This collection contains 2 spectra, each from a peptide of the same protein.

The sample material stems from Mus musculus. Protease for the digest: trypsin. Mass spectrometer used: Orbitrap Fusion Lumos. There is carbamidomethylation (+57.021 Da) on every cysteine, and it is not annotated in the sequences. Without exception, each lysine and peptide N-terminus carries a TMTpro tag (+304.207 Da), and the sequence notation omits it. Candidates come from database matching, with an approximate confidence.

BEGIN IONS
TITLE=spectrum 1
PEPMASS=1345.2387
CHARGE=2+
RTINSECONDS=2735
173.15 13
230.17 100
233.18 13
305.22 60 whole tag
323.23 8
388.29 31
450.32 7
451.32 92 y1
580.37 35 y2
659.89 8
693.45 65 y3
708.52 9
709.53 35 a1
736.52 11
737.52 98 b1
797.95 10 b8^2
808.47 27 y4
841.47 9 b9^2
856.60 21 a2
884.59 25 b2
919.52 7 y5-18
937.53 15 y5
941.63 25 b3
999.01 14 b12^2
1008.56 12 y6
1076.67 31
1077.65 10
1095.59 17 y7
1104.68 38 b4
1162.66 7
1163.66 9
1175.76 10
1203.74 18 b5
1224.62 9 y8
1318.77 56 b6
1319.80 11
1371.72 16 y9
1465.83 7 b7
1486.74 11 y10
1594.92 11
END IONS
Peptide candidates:
- KFGYVDFESAEDLEK - high

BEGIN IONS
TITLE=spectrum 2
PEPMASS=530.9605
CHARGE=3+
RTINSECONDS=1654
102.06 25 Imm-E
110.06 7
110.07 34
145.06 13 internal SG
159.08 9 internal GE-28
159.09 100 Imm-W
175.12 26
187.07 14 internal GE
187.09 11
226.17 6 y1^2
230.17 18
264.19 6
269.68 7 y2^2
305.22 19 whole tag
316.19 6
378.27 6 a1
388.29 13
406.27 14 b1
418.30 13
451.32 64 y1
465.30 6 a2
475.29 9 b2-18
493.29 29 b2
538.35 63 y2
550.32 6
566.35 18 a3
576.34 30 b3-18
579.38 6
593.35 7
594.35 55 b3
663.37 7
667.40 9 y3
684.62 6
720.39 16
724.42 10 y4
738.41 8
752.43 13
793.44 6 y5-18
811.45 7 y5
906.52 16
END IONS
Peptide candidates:
- TSTWSGESK - high

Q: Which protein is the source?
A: Nucleolin (Ncl, P09405).

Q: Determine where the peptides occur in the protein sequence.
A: KFGYVDFESAEDLEK (350-364), TSTWSGESK (479-487).

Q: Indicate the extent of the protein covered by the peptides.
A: 24 of its 707 residues (3%).